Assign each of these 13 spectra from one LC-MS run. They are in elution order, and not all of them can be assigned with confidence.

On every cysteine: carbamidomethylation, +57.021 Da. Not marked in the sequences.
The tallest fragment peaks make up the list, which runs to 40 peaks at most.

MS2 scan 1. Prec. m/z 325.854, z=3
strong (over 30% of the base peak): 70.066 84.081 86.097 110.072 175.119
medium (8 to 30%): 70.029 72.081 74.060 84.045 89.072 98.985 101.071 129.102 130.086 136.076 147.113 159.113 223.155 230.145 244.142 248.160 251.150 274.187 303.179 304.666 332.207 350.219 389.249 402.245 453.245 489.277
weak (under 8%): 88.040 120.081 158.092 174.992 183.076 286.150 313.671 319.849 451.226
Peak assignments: 72.081 Imm-V | 84.045 Imm-Q-NH3 | 86.097 Imm-L/I | 101.071 Imm-Q | 110.072 Imm-H | 158.092 y1-NH3 | 175.119 y1 | 223.155 a2 | 244.142 b4²⁺ | 251.150 b2 | 286.150 y2-NH3 | 303.179 y2 | 304.666 y5-H2O²⁺ | 313.671 y5²⁺ | 319.849 precursor-H2O³⁺ | 332.207 b3-H2O | 350.219 b3 | 402.245 y3 | 489.277 y4
Top candidate: HLVHSVQR [0.99]
Elemental formula: C42H70N16O11 | Bond coverage: 6 of 7 | Order taken from the database: H1-L2

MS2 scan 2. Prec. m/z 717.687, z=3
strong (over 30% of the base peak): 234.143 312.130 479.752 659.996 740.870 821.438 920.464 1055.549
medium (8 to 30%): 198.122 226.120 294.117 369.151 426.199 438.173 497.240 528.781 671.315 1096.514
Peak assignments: 226.120 int(PQ) | 234.143 y2 | 294.117 b3-H2O | 312.130 b3 | 369.151 b4 | 426.199 int(PQEA) | 438.173 b5-H2O | 479.752 y10²⁺ | 671.315 b7 | 740.870 y15²⁺ | 821.438 y9 | 920.464 y19²⁺ | 1055.549 y11 | 1096.514 b11
Top candidate: SSHGSSKPQEAPHSVTAASASK [0.90]
Elemental formula: C88H143N29O34 | Bond coverage: 7 of 21 | Order taken from the database: S1-H3, S5-K7, P8-A11, S14-A20, S21-K22

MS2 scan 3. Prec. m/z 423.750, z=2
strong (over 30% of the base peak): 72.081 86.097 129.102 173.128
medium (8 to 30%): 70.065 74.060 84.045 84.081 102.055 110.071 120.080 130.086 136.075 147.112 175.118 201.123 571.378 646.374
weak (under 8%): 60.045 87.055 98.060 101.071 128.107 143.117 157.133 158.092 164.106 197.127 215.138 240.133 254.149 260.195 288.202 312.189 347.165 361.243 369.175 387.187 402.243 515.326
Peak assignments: 60.045 a1 | 72.081 Imm-V | 74.060 Imm-T | 84.045 Imm-E-H2O | 84.081 Imm-K-NH3 | 86.097 Imm-L/I | 102.055 Imm-E | 129.102 y1-H2O | 130.086 y1-NH3 | 147.112 y1 | 173.128 a2 | 197.127 int(TL-H2O) | 201.123 b2 | 215.138 int(TL) | 240.133 b3-H2O | 260.195 y2 | 361.243 y3 | 369.175 b4-H2O | 387.187 b4 | 646.374 y6
Top candidate: SIGEVTLK [0.99]
Elemental formula: C37H67N9O13 | Bond coverage: 5 of 7 | Order taken from the database: S1-I2, G3-E4

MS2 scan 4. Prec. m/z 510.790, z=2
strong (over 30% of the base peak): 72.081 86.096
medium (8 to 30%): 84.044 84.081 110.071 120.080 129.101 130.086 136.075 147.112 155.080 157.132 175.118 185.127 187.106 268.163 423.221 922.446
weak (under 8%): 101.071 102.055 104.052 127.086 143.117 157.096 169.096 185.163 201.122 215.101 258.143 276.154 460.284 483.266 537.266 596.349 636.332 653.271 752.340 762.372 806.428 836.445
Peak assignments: 84.081 Imm-K-NH3 | 86.096 Imm-L/I | 129.101 y1-H2O | 130.086 y1-NH3 | 136.075 Imm-Y | 147.112 y1 | 157.132 a2 | 185.127 b2 | 836.445 y7
Top candidate: LAADLYNIK [0.90]
Elemental formula: C47H77N11O14 | Bond coverage: 2 of 8 | Order taken from the database: L1-A2, A3-I8

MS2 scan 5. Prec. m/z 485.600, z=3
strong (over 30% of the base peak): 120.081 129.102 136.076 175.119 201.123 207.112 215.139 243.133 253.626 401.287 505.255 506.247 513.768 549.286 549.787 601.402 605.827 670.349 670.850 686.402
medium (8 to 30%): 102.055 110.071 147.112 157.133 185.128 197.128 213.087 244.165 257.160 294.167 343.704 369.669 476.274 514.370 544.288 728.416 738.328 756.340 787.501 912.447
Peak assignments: 102.055 Imm-E | 110.071 Imm-H | 175.119 y1 | 197.128 b2-CH4SO
Top candidate: M[+15.9949]IISELVHNNLR [0.45]; MIISELVH[+15.9949]NNLR [0.05]
Probable second peptide in the scan: RHPDYSVSLLLR/3 at m/z 485.94, with 294.167 b2 | 401.287 y3 | 506.247 b4 | 514.370 y4 | 601.402 y5 | 756.340 b6 | 787.501 y7

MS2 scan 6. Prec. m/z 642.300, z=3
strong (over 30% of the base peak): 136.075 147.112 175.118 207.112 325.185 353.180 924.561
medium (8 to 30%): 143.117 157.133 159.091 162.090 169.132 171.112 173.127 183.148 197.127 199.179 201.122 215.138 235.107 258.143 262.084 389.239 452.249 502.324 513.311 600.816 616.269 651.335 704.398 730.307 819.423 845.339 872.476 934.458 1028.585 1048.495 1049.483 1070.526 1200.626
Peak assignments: 175.118 y1 | 616.269 y6 | 730.307 y8 | 845.339 y9
Top candidate: QGPELGSQLGLDGGPGDGDR [0.60]

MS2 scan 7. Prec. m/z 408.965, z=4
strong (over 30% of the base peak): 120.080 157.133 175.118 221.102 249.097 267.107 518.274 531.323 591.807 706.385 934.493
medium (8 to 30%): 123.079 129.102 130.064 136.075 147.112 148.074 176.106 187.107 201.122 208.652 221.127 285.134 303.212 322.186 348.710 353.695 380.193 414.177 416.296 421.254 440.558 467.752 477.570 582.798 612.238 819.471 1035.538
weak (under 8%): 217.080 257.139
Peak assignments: 120.080 Imm-F | 136.075 Imm-Y | 175.118 y1 | 467.752 b8²⁺ | 518.274 b9²⁺ | 582.798 b10-H2O²⁺ | 591.807 b10²⁺ | 934.493 b8 | 1035.538 b9
Top candidate: YSRSEVVLTFFER [0.80]

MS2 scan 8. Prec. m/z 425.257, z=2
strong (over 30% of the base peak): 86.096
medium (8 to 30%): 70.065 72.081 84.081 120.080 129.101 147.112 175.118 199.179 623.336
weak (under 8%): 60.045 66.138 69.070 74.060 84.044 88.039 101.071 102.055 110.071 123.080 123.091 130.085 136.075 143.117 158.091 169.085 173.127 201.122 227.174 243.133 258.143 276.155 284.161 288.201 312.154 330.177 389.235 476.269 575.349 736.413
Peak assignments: 60.045 Imm-S | 84.044 Imm-E-H2O | 84.081 Imm-K-NH3 | 86.096 Imm-L/I | 102.055 Imm-E | 120.080 Imm-F | 129.101 y1-H2O | 130.085 y1-NH3 | 147.112 y1 | 173.127 int(SL-CO) | 199.179 a2 | 201.122 int(SL) | 227.174 b2 | 243.133 int(LE) | 258.143 y2-H2O | 276.155 y2 | 389.235 y3 | 476.269 y4 | 623.336 y5 | 736.413 y6
Top candidate: IIFSLEK [0.99]
Elemental formula: C41H68N8O11 | Bond coverage: 6 of 6 | Order taken from the database: none

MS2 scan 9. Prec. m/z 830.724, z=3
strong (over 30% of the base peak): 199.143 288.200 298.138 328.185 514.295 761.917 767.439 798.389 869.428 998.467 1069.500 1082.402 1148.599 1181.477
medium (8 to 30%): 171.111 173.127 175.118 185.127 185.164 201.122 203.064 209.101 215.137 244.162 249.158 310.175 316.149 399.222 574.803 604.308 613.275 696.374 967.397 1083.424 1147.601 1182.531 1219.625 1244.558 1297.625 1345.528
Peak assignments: 171.111 b2 | 310.175 y2 | 604.308 y4 | 798.389 y6 | 869.428 y7 | 998.467 y8 | 1069.500 y9 | 1244.558 b13-CH4SO
Top candidate: GIGGM[+15.9949]KPSM[+15.9949]SDTNLAEAGHFFYK [0.90]
Elemental formula: C109H164N28O35S2 | Bond coverage: 7 of 22 | Order taken from the database: G1-I2, G3-L14, G18-H19, Y22-K23

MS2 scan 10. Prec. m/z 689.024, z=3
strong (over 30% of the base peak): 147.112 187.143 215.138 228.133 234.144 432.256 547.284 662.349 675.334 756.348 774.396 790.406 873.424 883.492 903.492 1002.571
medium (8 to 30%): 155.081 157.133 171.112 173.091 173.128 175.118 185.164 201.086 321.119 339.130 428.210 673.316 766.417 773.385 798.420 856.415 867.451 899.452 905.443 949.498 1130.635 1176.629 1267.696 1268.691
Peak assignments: 171.112 b2 | 175.118 y1 | 766.417 y13-CH4SO²⁺ | 798.420 y13²⁺ | 867.451 y15-CH4SO²⁺ | 899.452 y15²⁺ | 1267.696 y11-H2O | 1268.691 y11-NH3
Top candidate: LGPSDYFGEIALLM[+15.9949]NRPR [0.60]

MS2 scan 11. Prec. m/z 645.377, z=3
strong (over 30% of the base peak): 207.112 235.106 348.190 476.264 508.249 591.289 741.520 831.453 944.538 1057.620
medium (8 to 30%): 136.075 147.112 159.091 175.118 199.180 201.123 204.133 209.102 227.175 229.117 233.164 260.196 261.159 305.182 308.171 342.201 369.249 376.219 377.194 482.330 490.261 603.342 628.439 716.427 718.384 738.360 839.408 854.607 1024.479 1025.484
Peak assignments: 147.112 y1 | 209.102 b2 | 260.196 y2 | 308.171 b3 | 508.249 b5 | 628.439 y6 | 718.384 b7 | 741.520 y7 | 854.607 y8
Top candidate: AHVEAPIAGSM[+15.9949]ILAAILLK [0.99]
Elemental formula: C88H152N22O24S | Bond coverage: 9 of 18 | Order taken from the database: A1-H2, E4-A5, P6-I7, A8-M11, A14-L17
Probable second peptide in the scan: LFSMENWGGATFDVAMR/3 at m/z 644.63, with 175.118 y1 | 261.159 b2 | 348.190 b3 | 377.194 y3 | 476.264 y4 | 591.289 y5 | 738.360 y6 | 839.408 y7 | 1024.479 y10

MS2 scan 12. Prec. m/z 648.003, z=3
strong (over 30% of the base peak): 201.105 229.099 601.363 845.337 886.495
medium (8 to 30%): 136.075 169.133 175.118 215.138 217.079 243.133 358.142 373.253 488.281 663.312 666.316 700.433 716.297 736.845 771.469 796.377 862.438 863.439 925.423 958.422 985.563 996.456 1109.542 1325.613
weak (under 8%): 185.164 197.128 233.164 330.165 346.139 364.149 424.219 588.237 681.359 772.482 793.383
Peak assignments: 136.075 Imm-Y | 1109.542 b11
Top candidate: DLGQFYAGLSGEAYPIIK [0.60]
Probable second peptide in the scan: GHYTEGAELVDAVLDVVR/3 at m/z 648.33, with 175.118 y1 | 373.253 y3 | 488.281 y4 | 588.237 b5 | 601.363 y5 | 700.433 y6 | 716.297 b7 | 771.469 y7 | 845.337 b8 | 886.495 y8 | 958.422 b9 | 985.563 y9

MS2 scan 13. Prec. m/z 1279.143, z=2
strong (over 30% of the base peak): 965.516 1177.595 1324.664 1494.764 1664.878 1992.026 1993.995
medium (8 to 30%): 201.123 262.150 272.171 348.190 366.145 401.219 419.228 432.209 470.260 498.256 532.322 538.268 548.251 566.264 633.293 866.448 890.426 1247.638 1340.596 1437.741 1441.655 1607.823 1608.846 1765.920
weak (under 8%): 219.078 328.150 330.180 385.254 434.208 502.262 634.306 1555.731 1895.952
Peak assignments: 201.123 b2 | 219.078 int(AM[+15.9949]) | 272.171 y2 | 328.150 int(PET) | 330.180 b3-H2O | 348.190 b3 | 366.145 int(FAM[+15.9949]) | 385.254 y3 | 401.219 b4-H2O | 419.228 b4 | 498.256 int(PETGI) | 502.262 b5-CH4SO | 532.322 y4 | 538.268 a5 | 548.251 b5-H2O | 566.264 b5 | 866.448 y8 | 965.516 y9 | 1177.595 y11 | 1324.664 y12 | 1437.741 y13 | 1494.764 y14 | 1664.878 y16 | 1765.920 y17 | 1992.026 y19
Top candidate: SLFAM[+15.9949]PETGIGLFPDVGGGYFLPR [0.99]
Elemental formula: C120H177N27O33S | Bond coverage: 15 of 23 | Order taken from the database: S1-L2, P6-E7, G9-I10, P14-D15, G17-Y20, P23-R24

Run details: The sample is from Mus musculus. Sample conditions: treatment: proximity labeling with Lamp1 bait. The digest was prepared with trypsin. Setup: Q Exactive, HCD.